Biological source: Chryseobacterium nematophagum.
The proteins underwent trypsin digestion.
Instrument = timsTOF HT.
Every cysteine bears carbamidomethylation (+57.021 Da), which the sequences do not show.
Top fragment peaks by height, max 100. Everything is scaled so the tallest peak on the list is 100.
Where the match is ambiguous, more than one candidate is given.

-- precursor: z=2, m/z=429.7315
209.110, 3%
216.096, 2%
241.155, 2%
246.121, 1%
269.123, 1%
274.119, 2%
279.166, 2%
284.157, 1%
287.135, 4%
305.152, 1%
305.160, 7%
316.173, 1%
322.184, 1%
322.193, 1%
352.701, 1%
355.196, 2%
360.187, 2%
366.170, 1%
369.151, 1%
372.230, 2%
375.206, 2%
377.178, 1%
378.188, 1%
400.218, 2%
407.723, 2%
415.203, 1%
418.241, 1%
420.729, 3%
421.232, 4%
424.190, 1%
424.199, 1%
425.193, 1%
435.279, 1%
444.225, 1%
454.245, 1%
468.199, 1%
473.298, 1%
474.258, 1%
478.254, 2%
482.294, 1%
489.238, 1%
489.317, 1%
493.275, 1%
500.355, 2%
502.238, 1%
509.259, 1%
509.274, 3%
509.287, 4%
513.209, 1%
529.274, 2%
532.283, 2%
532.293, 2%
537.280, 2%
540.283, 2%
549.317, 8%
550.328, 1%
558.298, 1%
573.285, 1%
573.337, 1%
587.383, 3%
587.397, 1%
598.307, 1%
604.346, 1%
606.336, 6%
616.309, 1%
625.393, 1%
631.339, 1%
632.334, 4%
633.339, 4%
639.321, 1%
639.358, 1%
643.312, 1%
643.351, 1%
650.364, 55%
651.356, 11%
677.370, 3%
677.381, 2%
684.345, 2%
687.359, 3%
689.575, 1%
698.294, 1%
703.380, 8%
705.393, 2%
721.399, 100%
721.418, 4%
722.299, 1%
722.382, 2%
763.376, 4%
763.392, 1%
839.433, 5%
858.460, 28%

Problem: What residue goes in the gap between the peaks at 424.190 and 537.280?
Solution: The gap amounts to 113.090; the matching residue is leucine or isoleucine (L/I) at residue mass 113.084.

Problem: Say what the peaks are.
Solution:
m/z 322.184: y2
m/z 435.279: y3
m/z 549.317: y4
m/z 650.364: y5
m/z 721.399: y6
m/z 424.190: b4
m/z 537.280: b5
m/z 684.345: b6
m/z 305.160: y2-NH3
m/z 418.241: y3-NH3
m/z 532.283: y4-NH3
m/z 633.339: y5-NH3
m/z 703.380: y6-H2O
m/z 509.287: a5
m/z 420.729: prec-H2O^2
m/z 858.460: prec
m/z 216.096: internal TN
m/z 269.123: internal ATN-H2O
m/z 287.135: internal ATN
m/z 375.206: internal NIF
m/z 400.218: internal ATNI

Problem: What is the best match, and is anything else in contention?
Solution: HATNIFR, 0.99

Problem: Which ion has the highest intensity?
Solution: The peak at m/z 721.399 is y6: the last 6 residues (ATNIFR), charge 1+.

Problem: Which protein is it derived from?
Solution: Large ribosomal subunit assembly factor BipA (typA, A0A3M7TIZ1), residues 26 to 32.

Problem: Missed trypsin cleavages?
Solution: Missed cleavages: none.

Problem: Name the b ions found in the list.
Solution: b4, b5 and b6.